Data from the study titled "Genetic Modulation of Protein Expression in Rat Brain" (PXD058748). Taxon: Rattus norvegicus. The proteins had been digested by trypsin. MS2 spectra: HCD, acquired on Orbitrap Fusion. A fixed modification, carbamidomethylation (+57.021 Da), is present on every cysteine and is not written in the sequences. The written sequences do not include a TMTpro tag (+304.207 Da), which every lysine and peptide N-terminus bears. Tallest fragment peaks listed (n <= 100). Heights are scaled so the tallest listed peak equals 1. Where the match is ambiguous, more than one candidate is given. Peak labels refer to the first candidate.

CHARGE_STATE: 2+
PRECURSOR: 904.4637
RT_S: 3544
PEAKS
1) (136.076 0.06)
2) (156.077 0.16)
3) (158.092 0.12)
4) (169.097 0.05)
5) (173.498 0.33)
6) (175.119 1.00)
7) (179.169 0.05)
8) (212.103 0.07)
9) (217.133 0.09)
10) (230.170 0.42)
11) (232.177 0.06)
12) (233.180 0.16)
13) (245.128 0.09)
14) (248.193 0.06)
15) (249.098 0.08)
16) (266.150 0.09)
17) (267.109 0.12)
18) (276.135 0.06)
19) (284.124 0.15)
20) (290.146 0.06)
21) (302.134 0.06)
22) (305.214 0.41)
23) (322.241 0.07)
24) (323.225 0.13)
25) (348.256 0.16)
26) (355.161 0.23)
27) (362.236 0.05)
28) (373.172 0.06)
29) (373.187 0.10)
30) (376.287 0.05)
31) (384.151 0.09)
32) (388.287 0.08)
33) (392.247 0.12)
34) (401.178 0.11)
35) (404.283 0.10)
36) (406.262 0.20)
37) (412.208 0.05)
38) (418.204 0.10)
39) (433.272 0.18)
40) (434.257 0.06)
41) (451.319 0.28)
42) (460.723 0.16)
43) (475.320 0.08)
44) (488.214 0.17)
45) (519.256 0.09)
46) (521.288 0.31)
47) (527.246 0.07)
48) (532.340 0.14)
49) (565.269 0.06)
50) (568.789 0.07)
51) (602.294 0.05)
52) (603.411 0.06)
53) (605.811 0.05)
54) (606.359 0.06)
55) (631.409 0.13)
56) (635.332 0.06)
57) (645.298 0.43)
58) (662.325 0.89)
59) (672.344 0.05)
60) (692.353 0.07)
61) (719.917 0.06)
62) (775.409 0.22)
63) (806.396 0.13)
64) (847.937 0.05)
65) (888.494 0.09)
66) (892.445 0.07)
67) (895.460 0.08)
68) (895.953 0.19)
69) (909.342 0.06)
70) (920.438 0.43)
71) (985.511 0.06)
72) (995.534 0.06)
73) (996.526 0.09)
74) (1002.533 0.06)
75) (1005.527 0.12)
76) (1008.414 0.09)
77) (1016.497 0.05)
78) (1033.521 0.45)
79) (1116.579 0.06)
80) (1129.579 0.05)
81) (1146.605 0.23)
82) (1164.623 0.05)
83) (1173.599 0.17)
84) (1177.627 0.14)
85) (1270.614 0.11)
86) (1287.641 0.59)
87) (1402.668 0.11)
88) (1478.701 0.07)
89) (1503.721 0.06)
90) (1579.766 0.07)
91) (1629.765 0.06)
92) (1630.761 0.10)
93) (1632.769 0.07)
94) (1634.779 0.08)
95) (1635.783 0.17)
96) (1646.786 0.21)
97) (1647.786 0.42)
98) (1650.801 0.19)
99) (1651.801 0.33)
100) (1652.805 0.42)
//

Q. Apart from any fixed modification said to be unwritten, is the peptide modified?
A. No modification to report.

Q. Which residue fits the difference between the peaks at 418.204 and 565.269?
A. A gap of 147.065 fits phenylalanine (F), residue mass 147.068.

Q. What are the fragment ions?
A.
y_1 175.119
y_2 290.146
y_3 418.204
y_4 565.269
y_5 662.325
y_6 775.409
y_7 888.494
y_8 1002.533
y_9 1116.579
y_10 1173.599
y_11 1287.641
y_12 1402.668
b_1 406.262
b_2 521.288
b_3 635.332
b_4 692.353
b_5 806.396
b_6 920.438
b_7 1033.521
b_8 1146.605
y_1-17 158.092
y_3-17 401.178
y_5-17 645.298
y_8-17 985.511
y_11-17 1270.614
b_7-17 1016.497
b_8-17 1129.579
a_6 892.445
a_7 1005.527
precursor-18(2+) 895.460
precursor-17(2+) 895.953
internal PF-28 217.133
internal PF 245.128
internal FQ 276.135
internal PFQ 373.187
internal PFQD 488.214
cleaved tag 305.214

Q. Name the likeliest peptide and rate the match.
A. TDNGNNLLPFQDR - very high, 99%